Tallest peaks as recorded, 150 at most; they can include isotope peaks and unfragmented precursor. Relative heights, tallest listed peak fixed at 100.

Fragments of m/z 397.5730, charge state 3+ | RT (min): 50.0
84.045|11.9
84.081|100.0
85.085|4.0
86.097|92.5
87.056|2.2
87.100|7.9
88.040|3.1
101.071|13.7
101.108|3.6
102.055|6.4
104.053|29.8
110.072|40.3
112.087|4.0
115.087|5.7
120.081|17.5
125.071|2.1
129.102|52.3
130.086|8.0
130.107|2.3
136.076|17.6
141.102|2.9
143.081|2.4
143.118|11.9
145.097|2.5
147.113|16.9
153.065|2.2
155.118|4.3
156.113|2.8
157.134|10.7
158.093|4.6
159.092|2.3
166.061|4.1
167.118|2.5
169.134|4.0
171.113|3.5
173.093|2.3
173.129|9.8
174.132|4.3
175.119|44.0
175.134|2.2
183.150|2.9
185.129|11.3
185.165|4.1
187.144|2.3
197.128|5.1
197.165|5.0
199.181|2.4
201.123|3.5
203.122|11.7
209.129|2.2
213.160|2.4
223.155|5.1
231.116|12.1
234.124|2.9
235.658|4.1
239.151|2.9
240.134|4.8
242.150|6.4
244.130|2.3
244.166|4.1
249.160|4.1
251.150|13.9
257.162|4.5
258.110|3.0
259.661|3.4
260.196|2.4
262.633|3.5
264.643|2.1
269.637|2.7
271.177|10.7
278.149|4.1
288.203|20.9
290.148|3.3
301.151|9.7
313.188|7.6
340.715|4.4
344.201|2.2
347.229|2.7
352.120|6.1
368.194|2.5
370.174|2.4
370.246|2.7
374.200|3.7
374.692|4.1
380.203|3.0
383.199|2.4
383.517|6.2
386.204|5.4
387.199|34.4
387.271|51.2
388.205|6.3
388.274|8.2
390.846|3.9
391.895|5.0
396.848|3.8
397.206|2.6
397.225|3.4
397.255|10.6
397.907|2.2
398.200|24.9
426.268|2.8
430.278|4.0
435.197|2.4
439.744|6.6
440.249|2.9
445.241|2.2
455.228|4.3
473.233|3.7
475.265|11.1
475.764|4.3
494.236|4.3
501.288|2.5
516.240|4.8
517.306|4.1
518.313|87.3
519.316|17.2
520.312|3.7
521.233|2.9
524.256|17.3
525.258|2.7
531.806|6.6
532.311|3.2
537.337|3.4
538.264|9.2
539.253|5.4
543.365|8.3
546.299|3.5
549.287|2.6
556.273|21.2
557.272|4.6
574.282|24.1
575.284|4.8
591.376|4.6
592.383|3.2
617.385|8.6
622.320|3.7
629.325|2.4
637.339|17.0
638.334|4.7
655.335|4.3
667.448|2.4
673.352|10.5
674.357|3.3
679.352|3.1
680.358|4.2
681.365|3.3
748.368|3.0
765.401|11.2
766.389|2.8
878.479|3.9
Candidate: KLALQLHPDR
Match confidence: 0.99
Elemental formula: C53H91N17O14
Mass error: +3.4 ppm
Matched intensity: 37%
Bonds covered: 9 of 9
Protein: DnaJ homolog subfamily B member 11 (DNAJB11, Q9UBS4)
Residues whose order the peaks leave open: none
Fragment matches:
- Imm-Q-NH3, 84.045
- Imm-K-NH3, 84.081
- Imm-K-NH3 isotope, 85.085
- Imm-L/I, 86.097
- Imm-L/I isotope, 87.100
- Imm-D, 88.040
- Imm-Q, 101.071
- a1, 101.108
- Imm-H, 110.072
- Imm-R-NH3, 112.087
- y1-NH3, 158.093
- y1, 175.119
- y4^2, 262.633
- y2, 290.148
- internal ALQ, 313.188
- y3-NH3, 370.174
- y6-H2O^2, 374.200
- y6-NH3^2, 374.692
- y3, 387.199
- y3 isotope, 388.205
- prec-NH3^3, 391.895
- y7^2, 439.744
- y7^2 isotope, 440.249
- y8^2, 475.265
- y8^2 isotope, 475.764
- y4, 524.256
- y4 isotope, 525.258
- y9^2, 531.806
- y9^2 isotope, 532.311
- b5-NH3, 537.337
- y5, 637.339
- b6, 667.448
- y6-NH3, 748.368
- y6, 765.401
- y7, 878.479

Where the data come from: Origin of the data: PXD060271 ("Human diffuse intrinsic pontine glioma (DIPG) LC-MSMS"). Taxon: Homo sapiens. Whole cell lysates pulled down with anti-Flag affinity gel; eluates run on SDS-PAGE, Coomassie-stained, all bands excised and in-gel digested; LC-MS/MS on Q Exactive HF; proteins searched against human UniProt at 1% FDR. Conditions of this sample: material: cells; extract: anti-Flag immunoprecipitation. The digesting enzyme was trypsin. Fragmentation: HCD; instrument: Q Exactive HF.